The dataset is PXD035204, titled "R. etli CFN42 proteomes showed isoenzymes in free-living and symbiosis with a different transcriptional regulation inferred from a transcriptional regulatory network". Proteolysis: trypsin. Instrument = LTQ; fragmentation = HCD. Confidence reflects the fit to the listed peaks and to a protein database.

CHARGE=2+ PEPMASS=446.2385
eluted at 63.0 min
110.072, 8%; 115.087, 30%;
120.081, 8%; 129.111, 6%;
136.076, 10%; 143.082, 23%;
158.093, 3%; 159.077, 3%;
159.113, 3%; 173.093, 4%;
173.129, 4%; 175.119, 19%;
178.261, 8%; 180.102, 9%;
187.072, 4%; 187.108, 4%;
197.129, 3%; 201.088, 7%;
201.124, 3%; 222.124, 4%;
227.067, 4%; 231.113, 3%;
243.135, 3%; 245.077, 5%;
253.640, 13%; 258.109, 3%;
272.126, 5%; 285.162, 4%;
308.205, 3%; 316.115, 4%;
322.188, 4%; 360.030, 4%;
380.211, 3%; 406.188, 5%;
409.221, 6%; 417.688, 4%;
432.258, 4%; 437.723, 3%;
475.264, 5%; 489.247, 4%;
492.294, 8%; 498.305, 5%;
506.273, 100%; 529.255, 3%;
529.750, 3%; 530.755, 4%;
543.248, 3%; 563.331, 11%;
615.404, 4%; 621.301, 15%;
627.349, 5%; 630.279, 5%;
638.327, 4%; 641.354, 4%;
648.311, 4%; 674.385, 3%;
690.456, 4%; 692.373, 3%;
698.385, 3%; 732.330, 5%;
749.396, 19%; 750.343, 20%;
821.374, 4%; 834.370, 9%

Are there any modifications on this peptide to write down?
No reportable modification.

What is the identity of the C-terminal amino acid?
That is arginine (R).

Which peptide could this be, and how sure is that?
AAGEAGLFR
How sure: near certain

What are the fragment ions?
{"115.087": "a2", "120.081": "imm(F)", "143.082": "b2", "158.093": "y1-NH3", "175.119": "y1", "258.109": "internal AGE", "322.188": "y2", "437.723": "p-NH3 2+", "475.264": "y4-NH3", "492.294": "y4", "563.331": "y5", "692.373": "y6", "749.396": "y7"}
Probable co-eluting peptide: IM[Oxidation]QLGFSHAC[Carbamidomethyl]R, charge 3, m/z 445.88; its peaks: y3 406.188, y4 543.248, y5 630.279, y7 834.370